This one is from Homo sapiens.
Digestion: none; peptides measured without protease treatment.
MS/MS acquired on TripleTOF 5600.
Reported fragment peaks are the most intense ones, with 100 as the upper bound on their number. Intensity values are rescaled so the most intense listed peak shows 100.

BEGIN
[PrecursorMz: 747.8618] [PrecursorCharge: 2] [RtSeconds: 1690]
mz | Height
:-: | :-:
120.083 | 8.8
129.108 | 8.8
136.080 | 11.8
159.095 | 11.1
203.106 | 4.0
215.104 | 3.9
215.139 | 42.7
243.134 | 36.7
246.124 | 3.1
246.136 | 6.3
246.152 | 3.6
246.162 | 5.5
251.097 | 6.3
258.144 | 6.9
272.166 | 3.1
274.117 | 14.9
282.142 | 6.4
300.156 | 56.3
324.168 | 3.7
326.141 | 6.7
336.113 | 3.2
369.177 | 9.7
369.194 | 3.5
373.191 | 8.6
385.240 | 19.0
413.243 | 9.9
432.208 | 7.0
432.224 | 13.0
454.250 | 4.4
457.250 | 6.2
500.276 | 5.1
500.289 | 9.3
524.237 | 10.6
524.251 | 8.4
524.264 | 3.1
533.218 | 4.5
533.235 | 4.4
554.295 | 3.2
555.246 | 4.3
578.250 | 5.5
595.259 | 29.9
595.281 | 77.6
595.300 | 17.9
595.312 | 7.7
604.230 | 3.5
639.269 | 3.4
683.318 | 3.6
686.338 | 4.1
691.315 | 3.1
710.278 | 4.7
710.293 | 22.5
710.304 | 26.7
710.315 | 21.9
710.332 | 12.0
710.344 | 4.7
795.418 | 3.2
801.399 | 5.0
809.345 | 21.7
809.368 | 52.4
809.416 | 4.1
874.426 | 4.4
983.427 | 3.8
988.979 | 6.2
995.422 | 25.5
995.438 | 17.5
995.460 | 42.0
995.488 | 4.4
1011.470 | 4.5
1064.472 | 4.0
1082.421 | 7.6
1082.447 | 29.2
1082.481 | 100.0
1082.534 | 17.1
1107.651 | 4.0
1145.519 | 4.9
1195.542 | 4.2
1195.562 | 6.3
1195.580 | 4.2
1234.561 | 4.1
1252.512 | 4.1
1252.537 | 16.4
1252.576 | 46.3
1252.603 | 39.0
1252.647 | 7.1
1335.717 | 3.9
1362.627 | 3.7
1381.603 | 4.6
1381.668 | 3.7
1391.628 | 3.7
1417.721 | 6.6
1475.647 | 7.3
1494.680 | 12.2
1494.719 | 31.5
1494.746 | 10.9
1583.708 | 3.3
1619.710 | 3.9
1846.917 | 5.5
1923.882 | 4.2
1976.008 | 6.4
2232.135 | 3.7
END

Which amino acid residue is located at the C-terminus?
Alanine, written A.

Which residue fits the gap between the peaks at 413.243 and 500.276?
The spacing comes out at 87.033. That corresponds to serine (S), residue mass 87.032.

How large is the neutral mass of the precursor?
Applying (m/z − 1.00728) × 2 yields 1493.709 Da.

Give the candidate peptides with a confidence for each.
LEGLSWVDYGERA [0.99]

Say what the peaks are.
246.15 = y2+, 432.22 = y4+, 595.28 = y5+, 710.32 = y6+, 809.37 = y7+, 995.46 = y8+, 1082.48 = y9+, 1195.58 = y10+, 1252.60 = y11+, 691.32 = y12++, 243.13 = b2+, 300.16 = b3+, 413.24 = b4+, 500.28 = b5+, 686.34 = b6+, 578.25 = y5-NH3+, 1064.47 = y9-H2O+, 533.24 = y9-NH3++, 1234.56 = y11-H2O+, 282.14 = b3-H2O+, 215.14 = a2+, 1494.72 = parent+, 215.10 = internal-VD, 246.12 = internal-SW-CO, 258.14 = internal-GLS, 274.12 = internal-SW

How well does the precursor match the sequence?
The error is -4.0 ppm relative to the theoretical m/z of 747.8648.

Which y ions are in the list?
y2, y4, y5, y6, y7, y8, y9, y10, y11 and y12.